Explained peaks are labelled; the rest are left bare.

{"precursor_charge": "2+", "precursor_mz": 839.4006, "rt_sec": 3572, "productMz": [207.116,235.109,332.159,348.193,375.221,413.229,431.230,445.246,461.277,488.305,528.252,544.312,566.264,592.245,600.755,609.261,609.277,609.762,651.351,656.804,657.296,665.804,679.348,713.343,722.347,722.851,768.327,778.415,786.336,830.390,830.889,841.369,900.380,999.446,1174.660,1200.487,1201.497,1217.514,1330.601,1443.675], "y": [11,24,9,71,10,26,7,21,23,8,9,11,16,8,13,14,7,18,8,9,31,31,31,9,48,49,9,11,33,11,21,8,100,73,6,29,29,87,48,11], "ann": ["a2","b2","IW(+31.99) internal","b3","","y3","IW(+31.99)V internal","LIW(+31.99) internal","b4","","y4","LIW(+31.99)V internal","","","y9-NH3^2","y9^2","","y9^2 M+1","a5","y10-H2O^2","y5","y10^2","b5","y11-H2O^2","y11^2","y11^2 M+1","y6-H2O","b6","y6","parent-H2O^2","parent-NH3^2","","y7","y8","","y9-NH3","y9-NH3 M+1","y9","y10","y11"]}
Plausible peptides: {"SFLIW(+31.99)VNEEDHTR": "fairly confident, 90%"}
Modified residues: dioxidation on W5
Theoretical neutral mass: 1676.7794 Da
Organism: Homo sapiens
Precursor neutral mass: 1676.787 Da
Order taken from the database: S1-F2, H11-R13

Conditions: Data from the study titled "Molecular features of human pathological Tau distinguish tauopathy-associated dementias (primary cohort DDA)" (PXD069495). The sample is from Homo sapiens. Experimental condition: material: cerebral cortex; clinical group: chronic traumatic encephalopathy; extract: sarkosyl-insoluble fraction. Enzymatic digestion was performed using trypsin. Mass spectrometer: timsTOF Pro.